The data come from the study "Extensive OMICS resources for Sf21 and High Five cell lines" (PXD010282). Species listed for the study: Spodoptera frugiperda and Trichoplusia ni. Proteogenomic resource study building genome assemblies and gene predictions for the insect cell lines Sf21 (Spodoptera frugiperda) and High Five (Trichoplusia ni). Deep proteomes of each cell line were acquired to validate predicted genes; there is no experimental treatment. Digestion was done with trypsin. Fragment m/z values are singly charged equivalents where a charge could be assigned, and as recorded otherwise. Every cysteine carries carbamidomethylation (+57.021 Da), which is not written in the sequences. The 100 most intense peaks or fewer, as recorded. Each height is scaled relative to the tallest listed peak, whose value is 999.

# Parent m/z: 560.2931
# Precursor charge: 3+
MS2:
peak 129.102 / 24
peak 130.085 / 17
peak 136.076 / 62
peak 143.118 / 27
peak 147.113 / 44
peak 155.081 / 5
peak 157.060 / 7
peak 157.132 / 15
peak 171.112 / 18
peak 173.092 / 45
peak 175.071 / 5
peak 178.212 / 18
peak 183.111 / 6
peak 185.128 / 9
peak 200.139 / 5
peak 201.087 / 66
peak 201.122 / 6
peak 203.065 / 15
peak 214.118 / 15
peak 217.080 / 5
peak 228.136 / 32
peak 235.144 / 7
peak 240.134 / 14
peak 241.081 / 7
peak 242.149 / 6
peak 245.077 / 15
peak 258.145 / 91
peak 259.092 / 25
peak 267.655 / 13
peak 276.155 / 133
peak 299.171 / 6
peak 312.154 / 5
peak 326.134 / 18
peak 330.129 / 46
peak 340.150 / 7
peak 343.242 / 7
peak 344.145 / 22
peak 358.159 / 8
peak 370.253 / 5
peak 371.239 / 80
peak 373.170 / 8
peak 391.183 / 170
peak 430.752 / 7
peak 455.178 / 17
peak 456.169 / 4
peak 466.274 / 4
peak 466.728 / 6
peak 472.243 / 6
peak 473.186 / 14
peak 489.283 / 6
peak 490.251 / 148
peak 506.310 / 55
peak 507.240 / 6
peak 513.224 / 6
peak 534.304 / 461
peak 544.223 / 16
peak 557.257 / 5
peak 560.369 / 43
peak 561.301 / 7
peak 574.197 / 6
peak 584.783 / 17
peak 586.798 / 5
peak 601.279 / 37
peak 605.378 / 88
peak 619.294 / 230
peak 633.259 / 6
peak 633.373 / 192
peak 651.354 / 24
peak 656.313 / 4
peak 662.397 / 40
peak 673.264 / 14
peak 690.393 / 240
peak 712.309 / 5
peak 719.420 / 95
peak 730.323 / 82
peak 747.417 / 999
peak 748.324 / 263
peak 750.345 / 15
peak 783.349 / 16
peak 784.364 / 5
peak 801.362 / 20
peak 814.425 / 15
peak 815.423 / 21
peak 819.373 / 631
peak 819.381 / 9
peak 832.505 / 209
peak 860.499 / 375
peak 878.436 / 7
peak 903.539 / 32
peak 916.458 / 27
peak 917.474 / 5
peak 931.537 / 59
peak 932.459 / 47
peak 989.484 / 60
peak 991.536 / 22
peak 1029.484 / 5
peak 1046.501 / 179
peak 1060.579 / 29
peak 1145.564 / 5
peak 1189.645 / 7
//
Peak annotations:
129.102 y1-H2O
130.085 y1-NH3
136.076 Imm-Y
143.118 int(GL-CO)
147.113 y1
157.132 int(LA-CO)
171.112 int(GL)
173.092 int(AE-CO)
185.128 int(LA)
201.087 int(AE)
214.118 int(VGG)
217.080 int(DE-CO)
228.136 int(GGL)
241.081 int(EE-H2O)
242.149 int(GLA)
245.077 int(DE)
258.145 y2-H2O
259.092 int(EE)
267.655 b4(2+)
276.155 y2
299.171 int(GGLA)
326.134 int(EVD-H2O)
330.129 int(AEE)
340.150 int(EEV-H2O)
343.242 a3
344.145 int(EVD)
358.159 int(EEV)
371.239 b3
373.170 y3-H2O
391.183 y3
430.752 b8(2+)
466.274 b9(2+)
466.728 y8(2+)
472.243 y4-H2O
473.186 int(EEVD)
490.251 y4
506.310 a4
534.304 b4
586.798 b11-NH3(2+)
601.279 y5-H2O
605.378 a5
619.294 y5
633.373 b5
662.397 a6
690.393 b6
719.420 a7
730.323 y6-H2O
747.417 b7
801.362 y7-H2O
819.373 y7
832.505 a8
860.499 b8
903.539 a9
931.537 b9
932.459 y8
989.484 y9
1029.484 y10-NH3
1046.501 y10
1060.579 b10
1145.564 y11
Assignment: RTIYVGGLAEEVDEK
Probability correct: 99%
Elemental formula: C73H119N19O26
Precursor mass error: +0.1 ppm
Matched intensity: 89%
Measured neutral mass: 1677.857 Da